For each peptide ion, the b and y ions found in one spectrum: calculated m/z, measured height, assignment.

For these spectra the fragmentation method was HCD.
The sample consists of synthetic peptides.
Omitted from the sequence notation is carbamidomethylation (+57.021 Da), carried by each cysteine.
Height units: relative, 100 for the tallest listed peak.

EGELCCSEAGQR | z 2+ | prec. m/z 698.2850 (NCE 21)
175.12/19 y1 | 187.07/1 b2 | 303.18/10 y2
316.11/33 b3 | 360.20/49 y3 | 429.20/16 b4
431.24/46 y4 | 484.19/31 y8^2+ | 540.73/41 y9^2+
560.28/23 y5 | 589.23/15 b5 | 605.25/14 y10^2+
633.76/6 y11^2+ | 647.31/47 y6 | 749.26/8 b6
807.34/97 y7 | 836.29/4 b7 | 965.33/9 b8
967.37/100 y8 | 1036.37/11 b9 | 1080.46/26 y9
1093.39/1 b10 | 1221.45/6 b11

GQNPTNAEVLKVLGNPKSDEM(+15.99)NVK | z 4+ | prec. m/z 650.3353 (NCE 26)
147.11/2 y1 | 186.09/34 b2 | 300.13/10 b3
532.26/2 y9^2+ | 617.79/3 y11^2+ | 639.34/3 y17^3+
663.02/2 y18^3+ | 674.33/1 y12^2+ | 701.04/5 y19^3+
723.87/3 y13^2+ | 734.72/9 y20^3+ | 767.07/100 y21^3+
787.91/2 y14^2+ | 805.08/63 y22^3+ | 838.36/3 y7
844.46/3 y15^2+ | 893.99/2 y16^2+ | 958.51/2 y17^2+
994.03/2 y18^2+ | 1051.05/4 y19^2+ | 1101.58/2 y20^2+

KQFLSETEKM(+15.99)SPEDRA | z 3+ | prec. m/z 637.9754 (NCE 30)
246.16/19 y2 | 257.16/15 b2 | 294.14/7 y5^2+
361.18/15 y3 | 404.23/7 b3 | 475.22/15 y8^2+
490.23/7 y4 | 517.31/11 b4 | 587.28/67 y5
590.27/19 y10^2+ | 619.81/11 b10^2+ | 674.31/63 y6
698.31/30 y12^2+ | 733.39/7 b6 | 754.85/30 y13^2+
821.35/41 y7 | 828.38/100 y14^2+ | 833.89/7 b14^2+
834.44/7 b7 | 892.41/56 y15^2+ | 949.44/7 y8
963.48/22 b8 | 1091.57/15 b9

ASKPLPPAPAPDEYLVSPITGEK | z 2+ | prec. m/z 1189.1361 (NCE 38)
147.11/21 y1 | 159.08/8 b2 | 276.16/9 y2
287.17/9 b3 | 333.18/36 y3 | 384.22/18 b4
434.22/100 y4 | 497.31/10 b5 | 547.31/6 y5
594.36/4 b6 | 636.34/2 b13^2+ | 644.36/79 y6
724.37/3 y13^2+ | 731.39/55 y7 | 762.45/6 b8
830.46/18 y8 | 930.54/4 b10 | 940.99/21 y18^2+
943.55/10 y9 | 1106.61/7 y10 | 1142.62/3 b12
1235.65/5 y11 | 1271.66/2 b13 | 1350.68/3 y12
1447.73/12 y13 | 1518.77/2 y14 | 1547.81/3 b15
1615.82/5 y15 | 1783.91/3 y17 | 1880.96/4 y18

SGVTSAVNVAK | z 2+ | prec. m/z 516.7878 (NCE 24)
145.06/4 b2 | 147.11/10 y1 | 218.15/7 y2
244.13/26 b3 | 317.22/3 y3 | 345.18/16 b4
395.23/9 y8^2+ | 431.26/9 y4 | 432.21/3 b5
444.76/5 y9^2+ | 503.25/3 b6 | 530.33/15 y5
601.37/22 y6 | 688.40/48 y7 | 789.45/100 y8
888.51/4 y9 | 945.54/2 y10

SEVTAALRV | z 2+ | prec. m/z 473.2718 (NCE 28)
118.09/2 y1 | 217.08/100 b2 | 274.19/4 y2
315.70/2 y6^2+ | 316.15/15 b3 | 365.23/4 y7^2+
387.27/8 y3 | 414.73/1 b8^2+ | 417.20/5 b4
458.31/22 y4 | 529.35/37 y5 | 630.39/76 y6
729.46/40 y7

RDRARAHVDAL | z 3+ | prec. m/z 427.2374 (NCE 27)
132.10/62 y1 | 203.14/37 y2 | 272.14/25 b2
432.24/62 b7^2+ | 481.77/12 b8^2+ | 504.79/25 y9^2+
539.29/87 b9^2+ | 554.29/12 y5 | 574.81/100 b10^2+

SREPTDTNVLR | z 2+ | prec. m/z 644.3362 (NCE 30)
175.12/47 y1 | 244.14/16 b2 | 288.20/8 y2
373.18/22 b3 | 458.25/10 y8^2+ | 602.36/100 y5
686.31/86 b6 | 717.39/5 y6 | 787.36/3 b7
901.40/16 b8 | 915.49/52 y8 | 1000.47/14 b9
1044.53/23 y9 | 1113.55/18 b10

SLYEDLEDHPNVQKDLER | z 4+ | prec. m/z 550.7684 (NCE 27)
175.12/3 y1 | 201.12/24 b2 | 417.25/3 y3
450.90/2 y11^3+ | 493.91/1 y12^3+ | 531.61/5 y13^3+
532.27/4 y4 | 549.80/13 y9^2+ | 569.95/17 y14^3+
612.96/17 y15^3+ | 618.33/9 y10^2+ | 660.37/4 y5
667.32/100 y16^3+ | 675.84/8 y11^2+ | 705.01/1 y17^3+
740.36/13 y12^2+ | 788.43/1 y6 | 796.90/13 y13^2+
854.42/57 y14^2+ | 918.94/18 y15^2+ | 1098.59/4 y9

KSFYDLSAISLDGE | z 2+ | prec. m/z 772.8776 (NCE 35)
148.06/89 y1 | 205.08/100 y2 | 216.13/6 b2
320.11/72 y3 | 363.20/8 b3 | 421.21/3 b7^2+
433.19/15 y4 | 456.73/2 b8^2+ | 520.22/23 y5
526.27/14 b4 | 556.78/11 b10^2+ | 633.31/5 y6
641.29/30 b5 | 704.35/1 y7 | 754.38/31 b6
841.41/28 b7 | 912.45/83 b8 | 1025.53/41 b9
1112.56/20 b10 | 1225.65/4 b11 | 1340.67/4 b12

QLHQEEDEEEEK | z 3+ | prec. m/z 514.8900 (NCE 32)
147.11/46 y1 | 242.15/1 b2 | 254.14/3 b4^2+
276.16/64 y2 | 318.66/6 b5^2+ | 379.21/30 b3
389.66/1 y6^2+ | 405.20/31 y3 | 440.69/2 b7^2+
505.21/3 b8^2+ | 507.27/5 b4 | 534.24/69 y4
582.73/1 y9^2+ | 636.31/11 b5 | 651.26/25 y10^2+
663.28/61 y5 | 698.78/1 b11^2+ | 707.80/11 y11^2+
765.35/4 b6 | 778.31/100 y6 | 880.38/6 b7
907.35/29 y7 | 1009.42/4 b8 | 1036.40/17 y8
1138.46/1 b9 | 1164.45/8 y9

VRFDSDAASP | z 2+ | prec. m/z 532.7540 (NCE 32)
116.07/100 y1 | 203.10/43 y2 | 256.18/2 b2
360.67/3 b6^2+ | 396.19/6 b7^2+ | 431.71/2 b8^2+
475.22/4 b9^2+ | 518.27/7 b4 | 605.30/1 b5
720.33/27 b6 | 791.37/34 b7 | 862.41/45 b8
949.44/40 b9

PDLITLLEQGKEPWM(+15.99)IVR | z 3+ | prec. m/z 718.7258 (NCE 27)
175.12/5 y1 | 213.09/57 b2 | 274.19/2 y2
326.17/74 b3 | 409.22/9 y6^2+ | 439.26/22 b4
534.31/3 y4 | 537.79/3 y8^2+ | 540.30/10 b5
566.30/7 y9^2+ | 630.33/10 y10^2+ | 653.39/10 b6
669.37/9 b12^2+ | 694.85/17 y11^2+ | 720.39/3 y5
751.40/29 y12^2+ | 766.47/5 b7 | 807.94/22 y13^2+
817.44/28 y6 | 858.46/100 y14^2+ | 895.51/3 b8
915.00/43 y15^2+ | 946.48/12 y7 | 971.55/40 y16^2+
1029.06/28 y17^2+ | 1131.60/7 y9 | 1259.66/3 y10